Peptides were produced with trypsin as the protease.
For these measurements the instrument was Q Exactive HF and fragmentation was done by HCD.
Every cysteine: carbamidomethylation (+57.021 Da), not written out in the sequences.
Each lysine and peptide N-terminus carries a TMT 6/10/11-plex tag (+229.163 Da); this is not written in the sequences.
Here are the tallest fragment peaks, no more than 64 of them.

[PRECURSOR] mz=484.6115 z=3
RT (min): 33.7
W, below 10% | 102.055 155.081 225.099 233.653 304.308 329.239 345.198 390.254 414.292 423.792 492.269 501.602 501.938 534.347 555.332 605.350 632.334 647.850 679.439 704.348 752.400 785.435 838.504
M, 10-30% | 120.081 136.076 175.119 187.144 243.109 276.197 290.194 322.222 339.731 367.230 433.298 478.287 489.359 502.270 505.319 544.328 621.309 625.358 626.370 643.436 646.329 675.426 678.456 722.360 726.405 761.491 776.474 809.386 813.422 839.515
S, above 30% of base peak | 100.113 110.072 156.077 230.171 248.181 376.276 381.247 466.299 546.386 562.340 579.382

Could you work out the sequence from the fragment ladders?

The precursor ion (m/z 484.6115, charge 3+) has a neutral mass of 1450.813 Da.

The y-ion series, read from the C-terminus, with a start of 19.018 (water plus a proton):
y1 376.276: +357.258 = K(+229.16)
y2 489.359: +113.083 = L/I
y3 546.386: +57.027 = G
y4 643.436: +97.050 = P
End of the y ladder to MH+: 808.38 = an unresolved gap

b-ion series, N-terminus onward, starting at 1.007 (a proton):
b? 621.309: +620.302 = an unresolved gap
b? 722.360: +101.051 = T
b? 809.386: +87.026 = S

These steps get as far as [620.302 Da]TSPGLK, leaving the gaps open. I and L are not distinguished.

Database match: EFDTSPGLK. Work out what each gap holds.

Gap 620.302 -> [+229.1629]-EFD (620.301)
Its calculated mass is 1450.807 Da, and the precursor gives 1450.813.

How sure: firm
Fragment ions:
102.055 → imm. E
120.081 → imm. F
230.171 → intact tag
322.222 → y4++
376.276 → y1+
478.287 → a2+
489.359 → y2+
546.386 → y3+
621.309 → b3+
643.436 → y4+
704.348 → b4-H2O+
722.360 → b4+
809.386 → b5+
Likely interfering peptide: HVLVTLGEK, charge 3, m/z 485.31; its peaks: b2+ 466.299, y2+ 505.319, y3+ 562.340, b3+ 579.382, y4+ 675.426, b4+ 678.456, y5+ 776.474